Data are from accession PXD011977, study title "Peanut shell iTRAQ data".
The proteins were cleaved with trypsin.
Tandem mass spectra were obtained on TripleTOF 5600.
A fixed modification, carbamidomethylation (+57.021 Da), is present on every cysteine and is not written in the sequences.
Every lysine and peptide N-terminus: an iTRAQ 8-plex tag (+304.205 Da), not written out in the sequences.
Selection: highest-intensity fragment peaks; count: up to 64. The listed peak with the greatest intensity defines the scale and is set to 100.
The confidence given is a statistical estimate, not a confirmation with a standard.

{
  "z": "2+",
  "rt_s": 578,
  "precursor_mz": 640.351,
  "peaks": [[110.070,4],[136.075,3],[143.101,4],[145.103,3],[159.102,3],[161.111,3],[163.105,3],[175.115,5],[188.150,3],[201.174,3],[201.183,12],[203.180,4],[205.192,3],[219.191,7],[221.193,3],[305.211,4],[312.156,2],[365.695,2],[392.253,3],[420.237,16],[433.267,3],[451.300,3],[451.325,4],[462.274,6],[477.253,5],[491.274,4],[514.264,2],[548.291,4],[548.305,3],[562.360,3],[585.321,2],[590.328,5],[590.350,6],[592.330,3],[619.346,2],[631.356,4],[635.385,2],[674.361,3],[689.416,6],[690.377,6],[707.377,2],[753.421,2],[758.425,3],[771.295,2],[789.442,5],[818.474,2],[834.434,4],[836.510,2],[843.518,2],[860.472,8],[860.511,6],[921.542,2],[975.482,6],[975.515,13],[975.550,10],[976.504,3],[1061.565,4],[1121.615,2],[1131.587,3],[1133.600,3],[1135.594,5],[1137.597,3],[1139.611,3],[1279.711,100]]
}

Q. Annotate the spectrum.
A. 462.274 (y4) | 690.377 (y6) | 789.442 (y7) | 860.472 (y8) | 420.237 (b1) | 491.274 (b2) | 590.350 (b3) | 689.416 (b4) | 562.360 (a3) | 631.356 (precursor-18^2+) | 1279.711 (precursor) | 305.211 (intact tag)

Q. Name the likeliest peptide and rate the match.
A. DAVVEVTSR, probability 99%

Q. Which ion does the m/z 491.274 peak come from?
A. The m/z 491.274 peak is b2, meaning the first 2 residues (DA), charge 1+.

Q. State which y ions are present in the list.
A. y4, y6, y7 and y8.

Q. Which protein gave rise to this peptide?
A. K Homology domain-containing protein (Ahy_A08g037993, A0A445BSJ2), residues 524 to 532 (not unique: other genes encoding it, 1).

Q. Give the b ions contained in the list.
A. b1, b2, b3 and b4.